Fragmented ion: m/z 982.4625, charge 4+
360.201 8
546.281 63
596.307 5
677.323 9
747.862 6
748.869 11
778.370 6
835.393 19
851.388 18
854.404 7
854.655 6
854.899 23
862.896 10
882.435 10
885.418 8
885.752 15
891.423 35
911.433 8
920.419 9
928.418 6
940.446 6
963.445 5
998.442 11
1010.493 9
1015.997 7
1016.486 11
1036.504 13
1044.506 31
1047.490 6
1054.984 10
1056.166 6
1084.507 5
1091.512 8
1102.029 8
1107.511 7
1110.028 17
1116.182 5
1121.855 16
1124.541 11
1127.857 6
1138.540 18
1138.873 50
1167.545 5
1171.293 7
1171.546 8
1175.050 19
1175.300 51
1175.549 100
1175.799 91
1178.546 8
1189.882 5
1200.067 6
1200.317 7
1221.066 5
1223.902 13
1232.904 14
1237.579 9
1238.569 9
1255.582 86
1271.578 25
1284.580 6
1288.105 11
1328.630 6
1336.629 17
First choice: VSAPPGSSAQQNMPPQMM[Oxidation]GGPIQASAEVAQQGTMWQGR
Confidence: very low, 25%
Lower-ranked matches: VSAPPGSSAQQNMPPQMMGGP[Oxidation]IQASAEVAQQGTMWQGR, very low, 5%
Neutral mass: 3925.821 Da
Ion assignments for the leading candidate: 360.20 [y3], 546.28 [y4], 596.31 [b7], 677.32 [y5], 778.37 [y6], 835.39 [y7], 882.44 [b10], 963.45 [y8], 1010.49 [b11], 1036.50 [y20²⁺], 1091.51 [y9], 1107.51 [b12-NH3], 1110.03 [y21²⁺], 1124.54 [b12], 1175.55 [y22²⁺], 1237.58 [b13-H2O], 1255.58 [b13], 1288.11 [y24²⁺], 1336.63 [y25²⁺]

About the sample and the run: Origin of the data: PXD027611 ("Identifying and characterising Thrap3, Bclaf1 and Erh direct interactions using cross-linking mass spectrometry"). Material from Mus musculus was analysed. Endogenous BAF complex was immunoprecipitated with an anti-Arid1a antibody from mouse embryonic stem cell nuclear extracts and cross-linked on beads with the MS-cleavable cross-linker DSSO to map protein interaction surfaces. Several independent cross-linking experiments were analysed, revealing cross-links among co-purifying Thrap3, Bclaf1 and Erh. Recorded for this sample: strain: mouse embryonic stem cells; material: nuclear extract; treatment: DSSO cross-linking; extract: anti-ARID1A immunoprecipitation, high-pH reversed-phase fractionated. Proteolysis: trypsin. Recorded with CID fragmentation (instrument: Orbitrap Fusion Lumos).